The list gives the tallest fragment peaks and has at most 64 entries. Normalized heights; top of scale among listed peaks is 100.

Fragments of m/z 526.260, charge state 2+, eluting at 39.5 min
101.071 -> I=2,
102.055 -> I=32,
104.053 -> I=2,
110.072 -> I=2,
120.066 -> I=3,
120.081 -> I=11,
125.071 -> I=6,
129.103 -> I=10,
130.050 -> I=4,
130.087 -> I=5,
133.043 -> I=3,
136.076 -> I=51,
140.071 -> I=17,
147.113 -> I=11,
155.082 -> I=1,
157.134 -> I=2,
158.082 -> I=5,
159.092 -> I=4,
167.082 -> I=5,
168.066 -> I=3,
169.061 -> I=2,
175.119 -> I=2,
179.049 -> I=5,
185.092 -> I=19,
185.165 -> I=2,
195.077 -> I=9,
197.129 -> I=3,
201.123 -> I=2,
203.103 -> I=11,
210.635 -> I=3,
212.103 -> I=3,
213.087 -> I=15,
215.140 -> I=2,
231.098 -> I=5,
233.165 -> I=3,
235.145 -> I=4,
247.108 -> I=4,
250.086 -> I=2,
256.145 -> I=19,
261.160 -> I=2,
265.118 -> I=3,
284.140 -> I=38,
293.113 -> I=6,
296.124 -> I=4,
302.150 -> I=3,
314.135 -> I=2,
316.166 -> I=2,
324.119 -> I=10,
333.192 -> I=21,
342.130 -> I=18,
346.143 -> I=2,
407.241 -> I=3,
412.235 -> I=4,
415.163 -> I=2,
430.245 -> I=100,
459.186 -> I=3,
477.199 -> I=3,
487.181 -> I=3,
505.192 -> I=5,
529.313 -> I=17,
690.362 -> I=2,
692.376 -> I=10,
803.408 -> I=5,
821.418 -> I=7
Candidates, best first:
  ETEYVPWK [near certain]
PTMs: none | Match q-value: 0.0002 | Neutral mass: 1050.505 Da | Residues the ladder does not order: E1-T2
Fragment matches:
102.055: a1+
129.103: y1-H2O+
130.087: y1-NH3+
136.076: imm Y
147.113: y1+
159.092: imm W
197.129: int(VP)
203.103: a2+
213.087: b2-H2O+
231.098: b2+
256.145: int(PW-CO)
265.118: int(EY-CO)
284.140: int(PW)
293.113: int(EY)
316.166: y2-NH3+
333.192: y2+
342.130: b3-H2O+
412.235: y3-H2O+
430.245: y3+
505.192: b4-H2O+
529.313: y4+
692.376: y5+
803.408: y6-H2O+
821.418: y6+

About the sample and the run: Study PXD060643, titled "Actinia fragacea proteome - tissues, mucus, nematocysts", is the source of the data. The sample analysed here came from Actinia fragacea. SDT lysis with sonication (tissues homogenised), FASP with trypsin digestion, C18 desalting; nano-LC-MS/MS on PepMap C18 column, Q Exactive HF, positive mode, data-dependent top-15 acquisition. Recorded for this sample: extract: SDT buffer protein extract, trypsin digest. The proteins underwent trypsin digestion. The measurements used Q Exactive HF as the mass spectrometer and HCD for fragmentation.